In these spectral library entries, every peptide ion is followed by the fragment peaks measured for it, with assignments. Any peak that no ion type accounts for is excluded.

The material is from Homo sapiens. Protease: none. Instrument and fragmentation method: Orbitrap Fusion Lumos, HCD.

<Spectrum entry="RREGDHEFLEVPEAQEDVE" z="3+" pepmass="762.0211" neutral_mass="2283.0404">
<mz>130.0497 148.0602 247.1282 298.1395 570.7814 614.3000 635.3014 670.2695 684.8355 685.3369 797.8840 798.3845 833.3981 833.9028 897.4325 897.9312 961.9536 1010.9579 1019.4652 1019.9667</mz>
<abundance>7 20 11 6 7 15 37 11 44 50 30 35 20 24 17 29 7 14 54 100</abundance>
<ion>"y1-H2O+" "y1+" "y2+" "int PEA" "b9++" "b5+" "b10++" "int PEAQED" "b11++" "b11++ M+1" "b13++" "b13++ M+1" "b14++" "b14++ M+1" "b15++" "b15++ M+1" "b16++" "b17-NH3++" "b17++" "b17++ M+1"</ion>
</Spectrum>
Confidence in the match: 0.99